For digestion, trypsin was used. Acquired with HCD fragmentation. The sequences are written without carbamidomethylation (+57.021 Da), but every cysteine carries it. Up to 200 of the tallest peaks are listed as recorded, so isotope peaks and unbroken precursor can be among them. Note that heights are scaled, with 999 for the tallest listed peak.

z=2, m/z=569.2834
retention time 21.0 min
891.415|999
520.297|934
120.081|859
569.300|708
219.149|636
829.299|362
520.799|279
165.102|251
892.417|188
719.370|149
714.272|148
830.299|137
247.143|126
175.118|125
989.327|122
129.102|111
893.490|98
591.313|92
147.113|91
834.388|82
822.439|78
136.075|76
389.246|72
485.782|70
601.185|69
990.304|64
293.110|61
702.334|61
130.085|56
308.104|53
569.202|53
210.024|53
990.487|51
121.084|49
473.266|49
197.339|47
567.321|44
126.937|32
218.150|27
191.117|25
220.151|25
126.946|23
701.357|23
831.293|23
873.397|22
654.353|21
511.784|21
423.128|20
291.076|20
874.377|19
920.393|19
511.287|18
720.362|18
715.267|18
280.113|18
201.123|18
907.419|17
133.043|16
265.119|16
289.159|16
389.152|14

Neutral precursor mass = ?
1136.552 Da, from (m/z − 1.00728) × 2.

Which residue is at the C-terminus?
R, that is, arginine.

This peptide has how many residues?
Residues: 10.

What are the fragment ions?
120.081 F immonium, 121.084 F immonium 13C, 175.118 y1, 219.149 a2, 220.151 a2 13C, 247.143 b2, 389.246 y3, 591.313 y5, 701.357 y6-H2O, 702.334 y6-NH3, 719.370 y6, 834.388 y7, 873.397 y8-H2O, 874.377 y8-NH3, 891.415 y8, 892.417 y8 13C, 990.487 y9

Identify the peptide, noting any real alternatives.
FVGDQSDTLR (very strong)

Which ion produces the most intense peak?
The identity of the m/z 891.415 peak is y8: the last 8 residues (GDQSDTLR), charge 1+.

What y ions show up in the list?
y1, y3, y5, y6, y7, y8 and y9.